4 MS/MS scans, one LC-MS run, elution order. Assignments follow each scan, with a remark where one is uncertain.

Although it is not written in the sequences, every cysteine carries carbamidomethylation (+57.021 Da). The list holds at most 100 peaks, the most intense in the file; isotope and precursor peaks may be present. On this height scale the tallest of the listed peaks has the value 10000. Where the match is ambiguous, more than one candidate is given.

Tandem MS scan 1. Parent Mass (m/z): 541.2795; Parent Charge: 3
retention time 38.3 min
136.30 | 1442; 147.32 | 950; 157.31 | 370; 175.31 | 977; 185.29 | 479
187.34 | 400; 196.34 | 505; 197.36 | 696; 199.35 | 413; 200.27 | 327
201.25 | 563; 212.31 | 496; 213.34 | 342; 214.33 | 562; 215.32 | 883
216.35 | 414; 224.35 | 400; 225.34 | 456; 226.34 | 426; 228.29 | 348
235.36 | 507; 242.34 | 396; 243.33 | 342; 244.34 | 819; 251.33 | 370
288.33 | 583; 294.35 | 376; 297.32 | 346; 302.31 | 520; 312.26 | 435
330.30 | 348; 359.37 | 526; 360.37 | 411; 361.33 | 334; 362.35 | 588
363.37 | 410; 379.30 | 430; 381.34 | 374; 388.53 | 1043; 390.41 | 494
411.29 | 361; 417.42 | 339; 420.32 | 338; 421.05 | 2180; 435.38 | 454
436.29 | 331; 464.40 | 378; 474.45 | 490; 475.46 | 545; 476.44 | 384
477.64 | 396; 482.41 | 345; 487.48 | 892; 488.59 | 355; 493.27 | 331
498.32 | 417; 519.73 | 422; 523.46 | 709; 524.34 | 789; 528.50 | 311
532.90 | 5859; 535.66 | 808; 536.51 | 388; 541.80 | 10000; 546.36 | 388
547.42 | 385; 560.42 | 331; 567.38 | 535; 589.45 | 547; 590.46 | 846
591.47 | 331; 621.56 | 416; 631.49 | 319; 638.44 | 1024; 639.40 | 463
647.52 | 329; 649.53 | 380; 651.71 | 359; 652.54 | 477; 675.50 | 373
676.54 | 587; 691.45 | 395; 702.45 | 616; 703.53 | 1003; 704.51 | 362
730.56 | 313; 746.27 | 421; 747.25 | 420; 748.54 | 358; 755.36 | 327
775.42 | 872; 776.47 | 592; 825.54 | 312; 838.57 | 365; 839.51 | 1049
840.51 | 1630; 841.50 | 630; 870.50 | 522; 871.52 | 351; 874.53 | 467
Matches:
1) [Formyl]-YKDTIVVHAGESFK	80%
2) YK[Formyl]DTIVVHAGESFK	5%
Same sequence; the site is what is uncertain.
Annotated peaks, taking the likeliest candidate:
mz,ion
147.32,y_1
294.35,y_2
381.34,y_3
567.38,y_5
638.44,y_6
775.42,y_7
388.53,y_7 2+
874.53,y_8
487.48,y_9 2+
435.38,b_3
649.53,b_5
748.54,b_6
302.31,b_2-H2O
136.30,imm(Y)
639.40,y_6 iso1

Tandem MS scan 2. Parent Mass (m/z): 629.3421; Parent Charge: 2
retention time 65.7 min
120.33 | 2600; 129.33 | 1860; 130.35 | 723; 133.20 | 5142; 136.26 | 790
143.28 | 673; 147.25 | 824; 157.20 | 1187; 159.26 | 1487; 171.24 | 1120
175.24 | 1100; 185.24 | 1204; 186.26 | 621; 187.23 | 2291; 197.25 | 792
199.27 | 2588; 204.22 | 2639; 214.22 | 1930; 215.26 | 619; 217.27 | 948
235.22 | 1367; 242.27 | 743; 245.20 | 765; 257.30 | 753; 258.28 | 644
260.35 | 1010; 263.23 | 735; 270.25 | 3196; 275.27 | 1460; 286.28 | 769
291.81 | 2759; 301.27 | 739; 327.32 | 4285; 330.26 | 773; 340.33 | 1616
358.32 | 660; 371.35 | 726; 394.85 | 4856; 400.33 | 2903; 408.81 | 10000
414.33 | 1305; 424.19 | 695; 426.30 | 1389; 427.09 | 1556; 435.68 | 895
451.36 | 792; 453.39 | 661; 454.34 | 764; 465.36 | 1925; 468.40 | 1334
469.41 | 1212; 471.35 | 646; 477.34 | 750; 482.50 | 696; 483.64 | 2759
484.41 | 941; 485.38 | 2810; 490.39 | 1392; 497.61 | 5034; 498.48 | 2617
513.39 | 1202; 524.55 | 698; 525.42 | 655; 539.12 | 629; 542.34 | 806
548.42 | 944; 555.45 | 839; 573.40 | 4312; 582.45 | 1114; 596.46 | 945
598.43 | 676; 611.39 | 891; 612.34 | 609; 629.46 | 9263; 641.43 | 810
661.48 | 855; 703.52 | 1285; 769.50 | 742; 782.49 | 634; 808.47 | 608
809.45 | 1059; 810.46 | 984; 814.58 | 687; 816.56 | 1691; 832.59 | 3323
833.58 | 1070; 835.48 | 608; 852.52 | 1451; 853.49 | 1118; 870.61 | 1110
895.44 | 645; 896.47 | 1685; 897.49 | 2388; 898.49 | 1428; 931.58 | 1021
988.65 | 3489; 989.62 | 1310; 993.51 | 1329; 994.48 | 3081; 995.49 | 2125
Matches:
1) [Formyl]-GLAGVENVTELK	90%
Annotated peaks:
mz,ion
147.25,y_1
260.35,y_2
490.39,y_4
703.52,y_6
832.59,y_7
931.58,y_8
988.65,y_9
199.27,b_2
270.25,b_3
327.32,b_4
426.30,b_5
555.45,b_6
371.35,y_3-H2O
814.58,y_7-H2O
852.52,b_9-NH3
171.24,a_2
833.58,y_7 iso1
989.62,y_9 iso1

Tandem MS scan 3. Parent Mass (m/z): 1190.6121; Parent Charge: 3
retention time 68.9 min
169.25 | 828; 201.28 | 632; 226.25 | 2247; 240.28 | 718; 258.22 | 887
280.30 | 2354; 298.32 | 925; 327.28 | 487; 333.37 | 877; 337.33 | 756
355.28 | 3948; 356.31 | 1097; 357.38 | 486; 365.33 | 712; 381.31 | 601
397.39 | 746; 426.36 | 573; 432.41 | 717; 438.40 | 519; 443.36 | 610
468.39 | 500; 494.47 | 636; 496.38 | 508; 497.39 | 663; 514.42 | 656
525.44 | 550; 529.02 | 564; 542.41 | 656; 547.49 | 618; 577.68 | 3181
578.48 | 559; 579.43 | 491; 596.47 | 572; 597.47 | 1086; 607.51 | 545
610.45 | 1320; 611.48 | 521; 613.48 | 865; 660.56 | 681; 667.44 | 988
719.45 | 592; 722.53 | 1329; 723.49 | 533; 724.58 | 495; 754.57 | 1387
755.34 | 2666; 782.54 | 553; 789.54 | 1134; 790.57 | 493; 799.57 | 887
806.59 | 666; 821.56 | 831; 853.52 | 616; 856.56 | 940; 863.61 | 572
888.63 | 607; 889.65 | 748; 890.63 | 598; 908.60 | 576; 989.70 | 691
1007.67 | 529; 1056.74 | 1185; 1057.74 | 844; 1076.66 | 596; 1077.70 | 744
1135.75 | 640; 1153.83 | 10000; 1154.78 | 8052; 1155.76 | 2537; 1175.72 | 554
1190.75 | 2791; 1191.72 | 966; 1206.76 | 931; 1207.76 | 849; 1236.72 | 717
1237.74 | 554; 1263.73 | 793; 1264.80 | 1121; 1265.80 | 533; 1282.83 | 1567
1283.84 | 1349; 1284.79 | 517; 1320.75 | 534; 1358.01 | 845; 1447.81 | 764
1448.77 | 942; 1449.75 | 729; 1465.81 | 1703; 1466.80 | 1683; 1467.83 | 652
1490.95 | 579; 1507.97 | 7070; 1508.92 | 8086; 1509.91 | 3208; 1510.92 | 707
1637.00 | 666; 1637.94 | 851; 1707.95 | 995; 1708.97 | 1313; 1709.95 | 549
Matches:
1) VSAVNAAGEGPPGETQPVTVAEPQEPPAVELDVSVK as its M+1 isotope	85%
Annotated peaks:
mz,ion
333.37,y_3
432.41,y_4
547.49,y_5
660.56,y_6
789.54,y_7
888.63,y_8
1056.74,y_10
529.02,y_10 2+
1153.83,y_11
577.68,y_11 2+
1282.83,y_12
1507.97,y_14
754.57,y_14 2+
1637.00,y_15
1707.95,y_16
258.22,b_3
542.41,b_6
613.48,b_7
799.57,b_9
856.56,b_10
1236.72,b_14
1465.81,b_16
1264.80,y_12-H2O
1490.95,y_14-NH3
169.25,b_2-H2O
240.28,b_3-H2O
525.44,b_6-NH3
596.47,b_7-NH3
782.54,b_9-NH3
1320.75,b_15-NH3
1447.81,b_16-H2O
1448.77,b_16-NH3
443.36,a_5
514.42,a_6
790.57,y_7 iso1
1057.74,y_10 iso1
1154.78,y_11 iso1
1237.74,b_14 iso1
1283.84,y_12 iso1
1449.75,b_16-NH3 iso1
1466.80,b_16 iso1
1508.92,y_14 iso1
1708.97,y_16 iso1

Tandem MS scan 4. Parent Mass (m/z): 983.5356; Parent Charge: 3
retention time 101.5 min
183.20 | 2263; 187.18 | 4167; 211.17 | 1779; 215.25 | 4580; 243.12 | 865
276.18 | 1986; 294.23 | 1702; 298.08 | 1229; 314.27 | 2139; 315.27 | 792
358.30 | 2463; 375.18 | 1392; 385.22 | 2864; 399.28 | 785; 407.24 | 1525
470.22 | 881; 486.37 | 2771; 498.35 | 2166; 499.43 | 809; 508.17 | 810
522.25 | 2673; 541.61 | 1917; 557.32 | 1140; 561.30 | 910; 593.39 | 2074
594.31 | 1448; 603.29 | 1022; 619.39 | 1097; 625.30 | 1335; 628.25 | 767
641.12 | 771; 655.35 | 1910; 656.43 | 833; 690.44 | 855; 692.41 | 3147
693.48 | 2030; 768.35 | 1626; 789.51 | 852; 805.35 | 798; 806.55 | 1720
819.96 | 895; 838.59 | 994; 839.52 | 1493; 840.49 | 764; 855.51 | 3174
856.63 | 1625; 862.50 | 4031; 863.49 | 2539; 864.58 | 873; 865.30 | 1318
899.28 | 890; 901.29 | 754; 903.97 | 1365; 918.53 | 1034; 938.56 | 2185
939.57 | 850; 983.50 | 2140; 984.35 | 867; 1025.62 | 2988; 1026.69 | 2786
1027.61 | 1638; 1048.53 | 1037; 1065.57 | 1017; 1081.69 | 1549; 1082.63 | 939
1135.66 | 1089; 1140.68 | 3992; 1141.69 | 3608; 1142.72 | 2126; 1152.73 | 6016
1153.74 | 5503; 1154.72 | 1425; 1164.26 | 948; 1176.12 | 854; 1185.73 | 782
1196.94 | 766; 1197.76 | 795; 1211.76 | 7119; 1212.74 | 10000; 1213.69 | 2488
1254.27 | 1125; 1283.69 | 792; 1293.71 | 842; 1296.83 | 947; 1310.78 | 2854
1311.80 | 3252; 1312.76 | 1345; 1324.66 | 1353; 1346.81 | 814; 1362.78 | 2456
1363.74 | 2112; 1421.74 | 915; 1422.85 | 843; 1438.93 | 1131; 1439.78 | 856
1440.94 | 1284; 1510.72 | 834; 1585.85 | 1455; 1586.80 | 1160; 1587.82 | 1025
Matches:
1) TIVAINKDPEAPIFQVADYGIVADLFK as its M+1 isotope	50%
2) TIVAIN[Deamidated]KDPEAPIFQVADYGIVADLFK	25%
3) TIVAINKDPEAPIFQ[Deamidated]VADYGIVADLFK	10%
Annotated peaks, taking the likeliest candidate:
mz,ion
294.23,y_2
407.24,y_3
522.25,y_4
593.39,y_5
692.41,y_6
805.35,y_7
862.50,y_8
1025.62,y_9
1140.68,y_10
1211.76,y_11
1310.78,y_12
1438.93,y_13
1585.85,y_14
215.25,b_2
314.27,b_3
385.22,b_4
498.35,b_5
855.51,b_8
1081.69,b_10
541.61,b_10 2+
1152.73,b_11
625.30,b_12 2+
1362.78,b_13
276.18,y_2-H2O
1293.71,y_12-NH3
1135.66,b_11-NH3
187.18,a_2
499.43,b_5 iso1
856.63,b_8 iso1
863.49,y_8 iso1
1082.63,b_10 iso1
1141.69,y_10 iso1
1153.74,b_11 iso1
1363.74,b_13 iso1
1439.78,y_13 iso1
1586.80,y_14 iso1

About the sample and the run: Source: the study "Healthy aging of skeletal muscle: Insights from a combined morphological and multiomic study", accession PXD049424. The sample was prepared from Homo sapiens. The digesting enzyme was trypsin. Instrument: Orbitrap Fusion Lumos (fragmentation by HCD). Fragment m/z values are accurate only to about 0.5.